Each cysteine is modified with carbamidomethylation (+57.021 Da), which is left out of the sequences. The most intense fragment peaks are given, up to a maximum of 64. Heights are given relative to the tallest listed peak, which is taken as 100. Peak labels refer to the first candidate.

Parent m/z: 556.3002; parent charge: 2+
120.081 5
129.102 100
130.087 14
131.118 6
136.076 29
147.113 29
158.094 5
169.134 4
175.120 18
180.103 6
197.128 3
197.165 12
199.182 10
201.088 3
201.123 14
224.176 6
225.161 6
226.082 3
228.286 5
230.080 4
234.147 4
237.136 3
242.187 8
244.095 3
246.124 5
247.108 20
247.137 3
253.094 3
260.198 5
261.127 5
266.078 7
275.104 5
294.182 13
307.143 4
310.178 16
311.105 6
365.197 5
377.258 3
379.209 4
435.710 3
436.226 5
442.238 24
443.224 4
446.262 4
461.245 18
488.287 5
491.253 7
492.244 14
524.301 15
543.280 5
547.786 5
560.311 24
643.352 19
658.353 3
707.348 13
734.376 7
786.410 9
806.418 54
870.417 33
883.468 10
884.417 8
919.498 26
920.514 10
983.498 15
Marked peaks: [(175.120, "y1"), (461.245, "y4"), (560.311, "y5"), (707.348, "y6"), (870.417, "y7"), (435.710, "y7++"), (983.498, "y8"), (492.244, "y8++"), (242.187, "b2"), (158.094, "y1-NH3"), (543.280, "y5-NH3"), (643.352, "y6-CH4SO"), (806.418, "y7-CH4SO"), (919.498, "y8-CH4SO"), (224.176, "b2-H2O"), (225.161, "b2-NH3"), (488.287, "b4-CH4SO"), (377.258, "a3"), (524.301, "parent-CH4SO++"), (547.786, "parent-NH3++"), (136.076, "Y immonium")]
Putative peptide: KLYM[Oxidation]VGQTR
Confidence: near certain, 99%
Modifications: oxidation on M4 | Mass error: +0.3 ppm | Explained intensity: 44% | Protein: Adenylate cyclase (692922, Q2F5T9) | Location: 108-116 | Taxon: Bombyx mori

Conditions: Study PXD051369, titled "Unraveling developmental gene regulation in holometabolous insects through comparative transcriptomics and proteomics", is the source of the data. Organism: Bombyx mori. Peptides were produced with trypsin as the protease. Fragmentation was carried out by HCD, with Orbitrap Exploris 480 as the instrument.